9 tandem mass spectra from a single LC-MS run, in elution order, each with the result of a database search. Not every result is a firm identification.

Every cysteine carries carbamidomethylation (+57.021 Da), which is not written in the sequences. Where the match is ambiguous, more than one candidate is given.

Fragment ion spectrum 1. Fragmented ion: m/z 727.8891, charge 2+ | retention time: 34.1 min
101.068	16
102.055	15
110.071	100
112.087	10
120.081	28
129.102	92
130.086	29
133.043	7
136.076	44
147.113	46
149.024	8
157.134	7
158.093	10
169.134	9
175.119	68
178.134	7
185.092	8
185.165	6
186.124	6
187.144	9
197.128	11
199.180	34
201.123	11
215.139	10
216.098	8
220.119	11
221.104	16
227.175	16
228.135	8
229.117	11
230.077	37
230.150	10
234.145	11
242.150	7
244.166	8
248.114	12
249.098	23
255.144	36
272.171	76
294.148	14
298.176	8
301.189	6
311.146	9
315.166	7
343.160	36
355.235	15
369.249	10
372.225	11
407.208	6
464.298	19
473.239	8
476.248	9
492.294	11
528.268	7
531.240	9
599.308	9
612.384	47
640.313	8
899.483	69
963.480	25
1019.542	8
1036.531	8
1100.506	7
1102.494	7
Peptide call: IIQHPVTTEAAM(+15.99)K - 99%
Molecular formula: C63H107N17O20S | Explained intensity: 43% | Bond coverage: 6 of 12 | Source protein: Putative 60s ribosomal protein L23a (G4V6P4)
Ions assigned:
147.113: y1
294.148: y2
963.480: y9
227.175: b2
355.235: b3
492.294: b4
1019.542: b9
129.102: y1-H2O
130.086: y1-NH3
230.150: y2-CH4SO
301.189: y3-CH4SO
372.225: y4-CH4SO
899.483: y9-CH4SO
473.239: y9-H2O(2+)
199.180: a2
464.298: a4
298.176: internal-PVT
528.268: internal-PVTTE
102.055: imm(E)
110.071: imm(H)

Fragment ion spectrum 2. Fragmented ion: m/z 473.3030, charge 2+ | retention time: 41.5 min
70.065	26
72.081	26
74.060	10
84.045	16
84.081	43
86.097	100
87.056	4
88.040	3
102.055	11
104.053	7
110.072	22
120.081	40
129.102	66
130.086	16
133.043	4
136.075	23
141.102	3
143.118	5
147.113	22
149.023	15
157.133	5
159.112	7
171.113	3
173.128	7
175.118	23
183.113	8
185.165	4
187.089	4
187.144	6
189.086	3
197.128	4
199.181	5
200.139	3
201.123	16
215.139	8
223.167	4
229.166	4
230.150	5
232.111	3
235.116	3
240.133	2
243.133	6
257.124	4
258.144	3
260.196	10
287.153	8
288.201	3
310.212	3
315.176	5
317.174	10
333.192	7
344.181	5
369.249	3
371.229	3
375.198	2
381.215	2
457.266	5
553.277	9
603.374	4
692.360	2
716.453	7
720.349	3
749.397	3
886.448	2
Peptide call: TKLTLEIK - 99%
Molecular formula: C43H80N10O13 | Explained intensity: 46% | Bond coverage: 4 of 7
Ions assigned:
147.113: y1
260.196: y2
603.374: y5
716.453: y6
230.150: b2
129.102: y1-H2O
130.086: y1-NH3
371.229: y3-H2O
74.060: a1
344.181: internal-TLE
457.266: internal-LTLE
84.045: imm(E-H2O)
84.081: imm(K-NH3)
86.097: imm(L/I)
102.055: imm(E)

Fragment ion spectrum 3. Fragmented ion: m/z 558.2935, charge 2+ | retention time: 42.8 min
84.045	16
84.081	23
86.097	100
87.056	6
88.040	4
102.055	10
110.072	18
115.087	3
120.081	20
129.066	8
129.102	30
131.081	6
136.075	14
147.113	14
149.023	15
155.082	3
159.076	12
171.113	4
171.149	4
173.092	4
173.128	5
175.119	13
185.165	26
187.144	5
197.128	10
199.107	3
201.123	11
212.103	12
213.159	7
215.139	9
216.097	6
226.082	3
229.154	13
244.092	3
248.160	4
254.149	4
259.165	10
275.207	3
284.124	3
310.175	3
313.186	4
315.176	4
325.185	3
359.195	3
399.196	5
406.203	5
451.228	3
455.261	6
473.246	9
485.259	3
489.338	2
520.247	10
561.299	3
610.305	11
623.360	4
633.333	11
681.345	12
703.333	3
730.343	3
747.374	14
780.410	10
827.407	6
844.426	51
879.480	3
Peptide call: SALPNLNSGSR - 99%
Molecular formula: C45H78N16O17 | Explained intensity: 37% | Bond coverage: 7 of 10 | Source protein: Calponin-homology (CH) domain-containing protein (A0A3Q0KLK5)
Ions assigned:
175.119: y1
406.203: y4
520.247: y5
633.333: y6
747.374: y7
844.426: y8
159.076: b2
730.343: y7-NH3
827.407: y8-NH3
254.149: b3-H2O
131.081: a2
325.185: internal-LPN
86.097: imm(L/I)
87.056: imm(N)

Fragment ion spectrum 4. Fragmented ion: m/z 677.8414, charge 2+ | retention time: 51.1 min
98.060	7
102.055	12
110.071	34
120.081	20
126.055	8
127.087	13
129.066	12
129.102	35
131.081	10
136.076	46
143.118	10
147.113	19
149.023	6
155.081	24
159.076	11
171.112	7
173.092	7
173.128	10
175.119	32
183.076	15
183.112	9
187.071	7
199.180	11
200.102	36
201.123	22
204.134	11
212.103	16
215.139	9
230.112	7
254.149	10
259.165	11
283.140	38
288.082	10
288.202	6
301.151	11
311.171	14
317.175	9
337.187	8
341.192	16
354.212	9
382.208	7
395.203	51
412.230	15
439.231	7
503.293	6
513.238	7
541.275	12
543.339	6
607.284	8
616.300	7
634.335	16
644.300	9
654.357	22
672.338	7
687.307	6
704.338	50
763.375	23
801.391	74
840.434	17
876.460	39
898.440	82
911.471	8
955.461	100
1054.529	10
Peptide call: AGATVGPPPPDYGR - 99%
Molecular formula: C60H91N17O19 | Explained intensity: 58% | Bond coverage: 10 of 13 | Source protein: Putative proteasome inhibitor (G4VGG1)
Ions assigned:
175.119: y1
395.203: y3
607.284: y5
704.338: y6
801.391: y7
898.440: y8
955.461: y9
1054.529: y10
129.066: b2
200.102: b3
301.151: b4
687.307: y6-NH3
283.140: b4-H2O
382.208: b5-H2O
439.231: b6-H2O
127.087: internal-GP-CO
155.081: internal-GP
173.092: internal-AT
173.128: internal-TV-CO
183.112: internal-TV-H2O
201.123: internal-TV
212.103: internal-GAT-H2O
230.112: internal-GAT
254.149: internal-VGP
136.076: imm(Y)

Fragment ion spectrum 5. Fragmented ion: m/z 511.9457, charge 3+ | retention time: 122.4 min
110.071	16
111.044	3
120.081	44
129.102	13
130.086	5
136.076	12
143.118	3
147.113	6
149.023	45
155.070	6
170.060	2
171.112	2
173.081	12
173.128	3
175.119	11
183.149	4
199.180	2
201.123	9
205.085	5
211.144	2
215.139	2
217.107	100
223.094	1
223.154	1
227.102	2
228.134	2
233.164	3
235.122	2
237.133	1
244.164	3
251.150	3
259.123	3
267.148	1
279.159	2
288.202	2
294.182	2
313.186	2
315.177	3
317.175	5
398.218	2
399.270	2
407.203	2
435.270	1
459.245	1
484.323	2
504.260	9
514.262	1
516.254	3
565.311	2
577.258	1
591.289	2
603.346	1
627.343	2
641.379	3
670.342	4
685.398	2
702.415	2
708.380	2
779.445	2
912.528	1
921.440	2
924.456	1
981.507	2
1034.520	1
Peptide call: LFLHVYGLSPTMR - 90%
Molecular formula: C72H112N18O17S | Explained intensity: 25% | Bond coverage: 5 of 12 | Source protein: Putative vacuolar protein sorting 26, vps26 (A0A3Q0KV94)
Ions assigned:
175.119: y1
407.203: y3
504.260: y4
591.289: y5
924.456: y8
233.164: a2
398.218: internal-FLH
110.071: imm(H)
120.081: imm(F)
136.076: imm(Y)

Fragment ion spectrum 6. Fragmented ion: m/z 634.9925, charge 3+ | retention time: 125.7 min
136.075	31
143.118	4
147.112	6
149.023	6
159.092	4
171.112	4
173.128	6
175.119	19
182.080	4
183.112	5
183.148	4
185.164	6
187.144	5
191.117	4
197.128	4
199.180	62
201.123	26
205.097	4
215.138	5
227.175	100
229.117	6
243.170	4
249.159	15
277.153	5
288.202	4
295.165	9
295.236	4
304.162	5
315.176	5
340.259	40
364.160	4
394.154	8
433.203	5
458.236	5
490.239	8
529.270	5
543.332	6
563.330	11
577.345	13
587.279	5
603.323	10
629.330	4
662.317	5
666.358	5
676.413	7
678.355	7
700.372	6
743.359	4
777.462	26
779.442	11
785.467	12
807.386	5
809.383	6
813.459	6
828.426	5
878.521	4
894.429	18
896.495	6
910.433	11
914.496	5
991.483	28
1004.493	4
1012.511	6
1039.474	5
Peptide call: LDDELQYIVANGPAEQK - 50%
Ions assigned:
147.112: y1
629.330: y6
743.359: y7
229.117: b2
201.123: a2
136.075: imm(Y)
Likely co-fragmented peptide: FADRIPITPSEDFQLR, charge 3, m/z 635.67; its peaks: y1 175.119, y2 288.202, b4 490.239, y4 563.330, b5 603.323, y5 678.355, b7 813.459, y7 894.429, y8 991.483

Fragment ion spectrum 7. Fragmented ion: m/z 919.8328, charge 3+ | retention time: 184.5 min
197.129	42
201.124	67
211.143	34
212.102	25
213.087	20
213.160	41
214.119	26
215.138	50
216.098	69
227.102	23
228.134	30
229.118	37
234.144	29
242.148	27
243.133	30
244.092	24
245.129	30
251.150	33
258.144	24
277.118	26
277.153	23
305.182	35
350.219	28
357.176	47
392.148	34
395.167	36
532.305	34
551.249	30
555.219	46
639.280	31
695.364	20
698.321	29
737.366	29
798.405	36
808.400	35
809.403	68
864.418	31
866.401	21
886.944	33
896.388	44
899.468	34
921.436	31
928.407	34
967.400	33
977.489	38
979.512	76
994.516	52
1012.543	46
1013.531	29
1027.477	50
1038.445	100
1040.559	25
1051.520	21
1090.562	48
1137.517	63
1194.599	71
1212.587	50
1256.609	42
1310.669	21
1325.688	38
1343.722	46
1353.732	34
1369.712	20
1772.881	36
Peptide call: ITDGLYLVHIVEPLSQGLNYNLASK - 90%
Molecular formula: C126H201N31O38 | Explained intensity: 31% | Bond coverage: 10 of 24 | Source protein: Universal stress protein G, putative (G4LZI3)
Ions assigned:
234.144: y2
305.182: y3
532.305: y5
695.364: y6
809.403: y7
979.512: y9
1194.599: y11
215.138: b2
1012.543: b9
1353.732: b12
201.124: y4-NH3(2+)
258.144: y5-NH3(2+)
1090.562: y10-NH3
808.400: y15-NH3(2+)
197.129: b2-H2O
994.516: b9-H2O
350.219: internal-LVH

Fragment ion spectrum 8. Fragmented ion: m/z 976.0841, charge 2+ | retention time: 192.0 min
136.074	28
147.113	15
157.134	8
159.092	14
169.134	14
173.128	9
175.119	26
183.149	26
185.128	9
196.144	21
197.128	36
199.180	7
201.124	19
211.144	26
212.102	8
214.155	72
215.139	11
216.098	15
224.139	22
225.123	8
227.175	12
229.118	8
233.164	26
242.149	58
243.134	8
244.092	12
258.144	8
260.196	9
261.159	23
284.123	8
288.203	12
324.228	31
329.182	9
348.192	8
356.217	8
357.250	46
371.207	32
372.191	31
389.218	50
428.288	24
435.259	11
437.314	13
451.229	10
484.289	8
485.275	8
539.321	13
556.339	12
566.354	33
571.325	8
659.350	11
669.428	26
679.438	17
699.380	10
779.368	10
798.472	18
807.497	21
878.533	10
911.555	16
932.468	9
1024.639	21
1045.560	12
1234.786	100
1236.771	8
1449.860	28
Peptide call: QIFLSQPILLELQAPLK - 99%
Molecular formula: C93H155N21O24 | Explained intensity: 75% | Bond coverage: 13 of 16 | Source protein: Serine/threonine-protein phosphatase (G4V7P4)
Ions assigned:
147.113: y1
260.196: y2
357.250: y3
428.288: y4
556.339: y5
669.428: y6
798.472: y7
911.555: y8
1024.639: y9
1234.786: y11
1449.860: y13
242.149: b2
389.218: b3
539.321: y5-NH3
224.139: b2-H2O
225.123: b2-NH3
371.207: b3-H2O
372.191: b3-NH3
484.289: b4-H2O
485.275: b4-NH3
571.325: b5-H2O
699.380: b6-H2O
214.155: a2
173.128: internal-LS-CO
183.149: internal-PI-CO
199.180: internal-IL-CO
201.124: internal-LS
211.144: internal-PI
215.139: internal-LE-CO
216.098: internal-SQ
227.175: internal-IL
233.164: internal-IF-CO
243.134: internal-LE
261.159: internal-IF
324.228: internal-PIL
329.182: internal-LSQ
348.192: internal-FLS
356.217: internal-LLE
437.314: internal-PILL
566.354: internal-PILLE
679.438: internal-PILLEL

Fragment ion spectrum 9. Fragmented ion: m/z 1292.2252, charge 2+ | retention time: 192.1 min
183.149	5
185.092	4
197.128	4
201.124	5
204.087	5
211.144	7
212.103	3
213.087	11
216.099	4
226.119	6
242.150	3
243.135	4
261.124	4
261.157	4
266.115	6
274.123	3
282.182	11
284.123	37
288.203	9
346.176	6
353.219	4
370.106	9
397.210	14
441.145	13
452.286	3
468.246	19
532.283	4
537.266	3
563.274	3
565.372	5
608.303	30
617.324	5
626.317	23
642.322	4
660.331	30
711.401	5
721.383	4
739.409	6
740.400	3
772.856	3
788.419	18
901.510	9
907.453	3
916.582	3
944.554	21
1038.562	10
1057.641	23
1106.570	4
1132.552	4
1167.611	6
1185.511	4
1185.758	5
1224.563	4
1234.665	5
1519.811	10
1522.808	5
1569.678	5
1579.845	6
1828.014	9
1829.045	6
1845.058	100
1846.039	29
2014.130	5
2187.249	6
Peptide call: DPALATGIPILQLLEHIKPNSTNK - 99%
Molecular formula: C116H195N31O35 | Explained intensity: 65% | Bond coverage: 13 of 23
Ions assigned:
261.157: y2
563.274: y5
660.331: y6
788.419: y7
901.510: y8
1038.562: y9
1167.611: y10
1845.058: y16
2187.249: y20
213.087: b2
284.123: b3
397.210: b4
468.246: b5
626.317: b7
739.409: b8
642.322: y6-H2O
1828.014: y16-NH3
266.115: b3-H2O
608.303: b7-H2O
721.383: b8-H2O
185.092: a2
711.401: a8
183.149: internal-IP-CO
211.144: internal-IP
212.103: internal-PN
216.099: internal-TN
242.150: internal-LQ
243.135: internal-LE
282.182: internal-PAL
353.219: internal-PALA
452.286: internal-PILQ
565.372: internal-PILQL

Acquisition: Sample organism: Schistosoma mansoni. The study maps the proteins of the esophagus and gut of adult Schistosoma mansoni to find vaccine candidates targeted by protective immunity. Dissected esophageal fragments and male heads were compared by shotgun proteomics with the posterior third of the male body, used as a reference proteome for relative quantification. Sample details: material: male posterior third (back end); time: adult, 45 days after mouse infection; sex: male. Proteins were digested with trypsin.